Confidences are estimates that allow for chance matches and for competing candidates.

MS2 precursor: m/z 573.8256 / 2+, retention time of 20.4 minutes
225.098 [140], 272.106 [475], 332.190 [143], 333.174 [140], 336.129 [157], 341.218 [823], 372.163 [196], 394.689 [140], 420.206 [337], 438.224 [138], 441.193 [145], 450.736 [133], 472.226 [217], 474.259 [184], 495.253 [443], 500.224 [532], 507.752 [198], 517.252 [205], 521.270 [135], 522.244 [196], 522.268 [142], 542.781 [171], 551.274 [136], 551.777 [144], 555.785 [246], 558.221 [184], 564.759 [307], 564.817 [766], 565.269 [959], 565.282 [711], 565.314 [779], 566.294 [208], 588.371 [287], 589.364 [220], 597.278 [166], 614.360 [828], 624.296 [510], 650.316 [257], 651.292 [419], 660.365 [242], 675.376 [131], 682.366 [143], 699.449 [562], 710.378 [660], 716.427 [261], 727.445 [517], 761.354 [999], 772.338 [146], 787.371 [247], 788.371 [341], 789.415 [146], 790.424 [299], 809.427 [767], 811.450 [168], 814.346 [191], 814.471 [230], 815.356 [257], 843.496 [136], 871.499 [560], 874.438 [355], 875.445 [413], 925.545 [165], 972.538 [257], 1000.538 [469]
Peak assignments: 333.174 [y3], 420.206 [y4], 564.817 [precursor-H2O^2], 565.314 [precursor-NH3^2], 614.360 [b6], 699.449 [a7], 727.445 [b7], 790.424 [y8], 814.471 [b8], 843.496 [a9], 871.499 [b9], 972.538 [y10-H2O], 1000.538 [b10]
Best candidate: RLSLSGISGEK (0.99)
Modified residues: none
Elemental formula: C48H87N15O17
Theoretical neutral mass: 1145.6404 Da
Error: -3.3 ppm
Intensity explained: 28%
Cleavages seen: 6 of 10
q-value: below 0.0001
Observed mass: 1145.637 Da
Residues the ladder does not order: R1-S3, L4-G6

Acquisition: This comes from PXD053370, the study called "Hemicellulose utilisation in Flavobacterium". Sampled organism(s): Flavobacterium sp. F52. Sample details: strain: DSM2064 (UW101); material: whole cells; medium: minimal A medium with xyloglucan. Proteins were cut into peptides with trypsin. Instrument for these spectra: Orbitrap Fusion.